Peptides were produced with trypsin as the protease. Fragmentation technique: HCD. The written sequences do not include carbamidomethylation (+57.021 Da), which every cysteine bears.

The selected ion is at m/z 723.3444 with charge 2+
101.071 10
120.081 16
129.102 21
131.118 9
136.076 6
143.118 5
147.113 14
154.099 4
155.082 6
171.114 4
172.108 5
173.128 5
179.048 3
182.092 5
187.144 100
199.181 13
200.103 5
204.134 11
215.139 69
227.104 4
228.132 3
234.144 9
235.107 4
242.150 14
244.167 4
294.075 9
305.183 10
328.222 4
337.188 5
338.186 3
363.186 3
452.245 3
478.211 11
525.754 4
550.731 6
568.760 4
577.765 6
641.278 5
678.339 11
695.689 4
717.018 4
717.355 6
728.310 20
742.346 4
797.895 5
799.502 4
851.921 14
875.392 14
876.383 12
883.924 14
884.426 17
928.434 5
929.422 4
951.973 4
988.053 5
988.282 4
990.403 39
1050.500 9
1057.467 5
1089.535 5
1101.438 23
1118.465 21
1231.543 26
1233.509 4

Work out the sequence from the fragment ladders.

Precursor: m/z 723.3444; charge: 2+; neutral mass: 1444.674 Da.

y ladder (C-terminus first), start = water + proton (19.018):
y1 147.113: +128.095 = K
y2 234.144: +87.031 = S
y3 363.186: +129.042 = E
y4 478.211: +115.025 = D
y5 641.278: +163.067 = Y
y6 728.310: +87.032 = S
y8 990.403: +262.093 = possibly D + F, or M + M (order not shown)
y9 1118.465: +128.062 = Q
y10 1231.543: +113.078 = L/I
Intact peptide (MH+) less the final y ion: 214.14 = possibly L/I + T (order not shown)

b ions read from the N-terminal end; the starting point is a proton (1.007):
b2 215.139: +214.132 = possibly L/I + T (order not shown)
b3 328.222: +113.083 = L/I

The steps fix [gap 214.132]LQ[gap 262.093]SYDESK, where a mass stands for residues that they leave open. Any L could be I.

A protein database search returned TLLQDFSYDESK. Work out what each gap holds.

Gap 214.132 -> TL (214.132)
Gap 262.093 -> DF (262.095)
Calculated mass 1444.672 Da; observed 1444.674 Da.

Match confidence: 99%
Ion assignments: 101.071 immonium Q; 120.081 immonium F; 129.102 y1-H2O; 136.076 immonium Y; 147.113 y1; 187.144 a2; 215.139 b2; 234.144 y2; 235.107 int FS; 242.150 int LQ; 328.222 b3; 363.186 y3; 478.211 y4; 550.731 y9-H2O++; 641.278 y5; 728.310 y6; 990.403 y8; 1101.438 y9-NH3; 1118.465 y9; 1231.543 y10